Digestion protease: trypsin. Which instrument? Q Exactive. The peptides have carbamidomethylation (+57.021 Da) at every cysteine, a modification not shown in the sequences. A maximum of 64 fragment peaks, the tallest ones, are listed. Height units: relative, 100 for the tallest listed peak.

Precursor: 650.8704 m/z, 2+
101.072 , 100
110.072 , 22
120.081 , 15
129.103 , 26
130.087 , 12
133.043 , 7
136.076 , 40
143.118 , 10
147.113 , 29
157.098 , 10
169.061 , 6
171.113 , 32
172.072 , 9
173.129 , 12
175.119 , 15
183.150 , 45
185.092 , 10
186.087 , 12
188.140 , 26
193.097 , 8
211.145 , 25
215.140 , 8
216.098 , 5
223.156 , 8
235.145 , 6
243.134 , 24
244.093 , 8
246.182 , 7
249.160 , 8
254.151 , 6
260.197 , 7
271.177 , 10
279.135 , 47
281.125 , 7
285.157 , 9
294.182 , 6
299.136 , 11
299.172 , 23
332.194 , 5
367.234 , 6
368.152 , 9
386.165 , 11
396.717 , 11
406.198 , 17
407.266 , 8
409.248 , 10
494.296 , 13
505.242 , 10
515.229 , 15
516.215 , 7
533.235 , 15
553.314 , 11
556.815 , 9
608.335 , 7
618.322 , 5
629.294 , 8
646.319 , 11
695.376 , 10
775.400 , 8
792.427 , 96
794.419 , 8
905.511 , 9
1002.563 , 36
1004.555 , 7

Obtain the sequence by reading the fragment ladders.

The precursor is at m/z 650.8704, its charge is 2+, and its neutral mass is 1299.726 Da.

Starting from water plus a proton (19.018), the y series reads from the C-terminus:
y1 147.113: +128.095 = K
y2 260.197: +113.084 = L/I
y3 407.266: +147.069 = F
y4 494.296: +87.030 = S
y5 608.335: +114.039 = N
y6 695.376: +87.041 = S
y7 792.427: +97.051 = P
y8 905.511: +113.084 = L/I
y9 1002.563: +97.052 = P
Difference between MH+ and the last y ion: 298.17 = a gap, not read here

b-ion series, N-terminus onward, starting at 1.007 (a proton):
b2 171.113: +170.106 = possibly A + V, or G + L/I
b3 299.172: +128.059 = Q

Result: [170.106 Da]QPLPSNSFLK, incomplete where a mass is shown. Leu and Ile weigh the same, so both are written L.

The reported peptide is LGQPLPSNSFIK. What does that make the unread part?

Gap 170.106 -> LG (170.106)
Calculated mass 1299.719 Da; observed 1299.726 Da.

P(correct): 99%
Peak labels: 147.113 is y1, 260.197 is y2, 407.266 is y3, 494.296 is y4, 608.335 is y5, 695.376 is y6, 792.427 is y7, 396.717 is y7^2, 905.511 is y8, 1002.563 is y9, 171.113 is b2, 299.172 is b3, 129.103 is y1-18, 130.087 is y1-17, 775.400 is y7-17, 556.815 is y10-18^2, 143.118 is a2, 271.177 is a3, 281.125 is int. PSN-18, 299.136 is int. PSN, 386.165 is int. PSNS, 533.235 is int. PSNSF, 646.319 is int. PSNSFI, 101.072 is imm. Q, 120.081 is imm. F